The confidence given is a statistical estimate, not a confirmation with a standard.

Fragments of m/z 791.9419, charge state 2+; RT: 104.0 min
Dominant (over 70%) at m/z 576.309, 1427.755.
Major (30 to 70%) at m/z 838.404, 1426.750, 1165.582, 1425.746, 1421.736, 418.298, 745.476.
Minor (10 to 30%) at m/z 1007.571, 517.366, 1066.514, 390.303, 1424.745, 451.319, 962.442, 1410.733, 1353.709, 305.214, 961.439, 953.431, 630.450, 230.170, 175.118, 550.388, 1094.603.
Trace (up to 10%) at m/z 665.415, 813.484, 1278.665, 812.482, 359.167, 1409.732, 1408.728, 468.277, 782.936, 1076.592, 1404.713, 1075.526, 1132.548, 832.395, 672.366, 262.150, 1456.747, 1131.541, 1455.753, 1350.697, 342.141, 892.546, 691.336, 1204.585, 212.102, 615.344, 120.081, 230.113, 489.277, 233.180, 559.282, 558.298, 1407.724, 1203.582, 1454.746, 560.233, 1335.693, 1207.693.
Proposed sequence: [+304.2071]-IVIDFDSINSR (confidence 99%)
Mods: a TMTpro tag on the N-terminus | Elemental formula: C64[13C]7H116N16[15N]2O22 | Theoretical neutral mass: 1581.8687 Da | Intensity explained: 51% | Cleavages seen: 10 of 10 | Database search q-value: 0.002 | Protein match: Deoxycytidylate deaminase (DCTD, P32321) | Protein positions: 162-172 | Protein's organism: Homo sapiens
Fragment annotation:
- imm. F, 120.081
- y1+, 175.118
- y2+, 262.150
- intact tag, 305.214
- y3-NH3+, 359.167
- a1+, 390.303
- b1+, 418.298
- y4+, 489.277
- b2+, 517.366
- y5-H2O+, 558.298
- y5-NH3+, 559.282
- y5+, 576.309
- b3+, 630.450
- y6+, 691.336
- b4+, 745.476
- prec-H2O++, 782.936
- y7+, 838.404
- b5+, 892.546
- y8+, 953.431
- b6+, 1007.571
- y9+, 1066.514
- b7-H2O+, 1076.592
- b7+, 1094.603
- y10+, 1165.582
- b8+, 1207.693

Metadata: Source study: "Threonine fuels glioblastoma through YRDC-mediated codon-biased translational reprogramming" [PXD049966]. Organism(s): Homo sapiens. Experimental condition: strain: GSC456; material: glioblastoma stem cells; health: glioblastoma; fraction: 04. The digestion used trypsin. Instrument = Orbitrap Fusion Lumos; fragmentation = HCD.